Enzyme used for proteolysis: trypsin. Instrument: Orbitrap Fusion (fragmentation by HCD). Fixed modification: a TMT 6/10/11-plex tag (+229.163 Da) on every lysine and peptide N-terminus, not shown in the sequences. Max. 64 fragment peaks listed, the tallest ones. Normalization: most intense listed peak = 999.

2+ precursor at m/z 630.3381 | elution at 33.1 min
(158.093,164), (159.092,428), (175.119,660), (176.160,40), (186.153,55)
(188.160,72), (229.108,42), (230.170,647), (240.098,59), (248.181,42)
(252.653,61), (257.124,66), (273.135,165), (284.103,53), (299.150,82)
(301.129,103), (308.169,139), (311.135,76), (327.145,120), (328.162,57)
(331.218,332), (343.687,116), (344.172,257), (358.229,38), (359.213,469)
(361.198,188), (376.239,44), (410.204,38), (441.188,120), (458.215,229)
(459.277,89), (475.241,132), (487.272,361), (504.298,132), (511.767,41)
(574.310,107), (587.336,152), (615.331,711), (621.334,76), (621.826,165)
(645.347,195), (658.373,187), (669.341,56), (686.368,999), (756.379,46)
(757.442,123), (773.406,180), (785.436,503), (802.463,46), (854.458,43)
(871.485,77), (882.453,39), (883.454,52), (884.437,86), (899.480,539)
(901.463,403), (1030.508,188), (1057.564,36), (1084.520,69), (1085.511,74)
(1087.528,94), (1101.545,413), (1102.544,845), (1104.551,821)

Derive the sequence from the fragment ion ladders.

For the precursor at m/z 630.3381 in charge state 2+, the neutral mass is 1258.662 Da.

y series from the C-terminal end, starting value H2O + H+ (19.018):
y1 175.119: +156.101 = R
y2 361.198: +186.079 = W
y3 475.241: +114.043 = N
y4 574.310: +99.069 = V
y5 645.347: +71.037 = A
y6 773.406: +128.059 = Q
y7 901.463: +128.057 = Q
Last y ion to whole peptide (MH+): 358.21 = E with the terminal +229.16

Stepping through the b ions from the N-terminus, beginning from a proton (1.007):
b1 359.213: +358.206 = E with the terminal +229.16
b2 487.272: +128.059 = Q
b3 615.331: +128.059 = Q
b4 686.368: +71.037 = A
b5 785.436: +99.068 = V
b6 899.480: +114.044 = N
Mass difference, last b ion to MH+ minus H2O: 342.18 = a gap consistent with R + W

Match: EQQAVNWR, calculated mass 1258.662 Da.

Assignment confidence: very high, 99%
Annotation: 686.368: b4 | 615.331: b3 | 175.119: y1 | 230.170: tag ion | 899.480: b6 | 785.436: b5 | 359.213: b1 | 159.092: W immonium | 901.463: y7 | 487.272: b2 | 331.218: a1 | 344.172: y2-NH3 | 458.215: y3-NH3 | 645.347: y5 | 361.198: y2 | 658.373: a4 | 773.406: y6 | 621.826: prec-NH3++ | 273.135: int(NW-CO) | 158.093: y1-NH3 | 587.336: a3 | 475.241: y3 | 757.442: a5 | 574.310: y4 | 301.129: int(NW) | 459.277: a2 | 884.437: y7-NH3 | 871.485: a6 | 621.334: prec-H2O++ | 257.124: int(QQ) | 328.162: int(QQA) | 669.341: b4-NH3 | 756.379: y6-NH3 | 882.453: b6-NH3